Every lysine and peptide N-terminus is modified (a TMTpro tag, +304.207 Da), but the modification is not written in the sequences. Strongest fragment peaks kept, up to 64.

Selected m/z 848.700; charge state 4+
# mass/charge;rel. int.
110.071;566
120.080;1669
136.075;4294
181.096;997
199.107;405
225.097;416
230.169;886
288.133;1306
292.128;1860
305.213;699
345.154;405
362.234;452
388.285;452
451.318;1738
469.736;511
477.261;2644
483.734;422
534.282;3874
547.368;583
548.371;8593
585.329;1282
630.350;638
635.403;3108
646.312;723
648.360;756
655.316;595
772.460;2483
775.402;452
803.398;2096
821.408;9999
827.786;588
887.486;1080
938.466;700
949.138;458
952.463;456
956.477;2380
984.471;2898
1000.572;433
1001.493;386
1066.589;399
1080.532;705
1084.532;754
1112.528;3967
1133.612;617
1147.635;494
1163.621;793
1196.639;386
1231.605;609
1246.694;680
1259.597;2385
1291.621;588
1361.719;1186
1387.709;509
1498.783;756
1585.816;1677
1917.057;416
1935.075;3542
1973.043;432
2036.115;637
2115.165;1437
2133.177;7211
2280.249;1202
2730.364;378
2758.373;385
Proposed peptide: GDGPW(+3.99)YQFPTPEKEFIDHSPK
Assignment confidence: fairly confident
Runners-up: nothing close
Mods: oxidation to kynurenine on W5
Molecular formula: C139[13C]21H234N30[15N]6O44
Matched intensity: 80%
Bond coverage: 16 of 20
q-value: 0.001
Protein match: NADH dehydrogenase [ubiquinone] 1 beta subcomplex subunit 5, mitochondrial (Ndufb5, Q9CQH3)
Neutral mass: 3390.771 Da
Labelled peaks:
m/z 821.408: b5+
m/z 548.371: y2+
m/z 2133.177: y13+
m/z 136.075: imm Y
m/z 1112.528: b7+
m/z 534.282: b3+
m/z 1935.075: y11+
m/z 635.403: y3+
m/z 984.471: b6+
m/z 477.261: b2+
m/z 772.460: y4+
m/z 1259.597: b8+
m/z 956.477: a6+
m/z 803.398: b5-H2O+
m/z 292.128: internal-YQ
m/z 451.318: y1+
m/z 120.080: imm F
m/z 2115.165: y13-H2O+
m/z 288.133: internal-PW(+3.99)
m/z 2280.249: y14+
m/z 887.486: y5+
m/z 181.096: internal-PT-H2O
m/z 1084.532: a7+
m/z 305.213: intact tag
m/z 2036.115: y12+
m/z 1231.605: a8+
m/z 110.071: imm H
m/z 1147.635: y7+
m/z 362.234: b1+
m/z 1000.572: y6+
m/z 1917.057: y11-H2O+
m/z 225.097: internal-HS
m/z 345.154: internal-GPW(+3.99)
m/z 199.107: internal-PT

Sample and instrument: Sample origin: Mus musculus. Experimental condition: strain: C57BL/6J; genotype: wild type; mixed in run: ages 6, 15, 24 and 30 months. Proteins were digested with trypsin. Spectra from Orbitrap Fusion Lumos.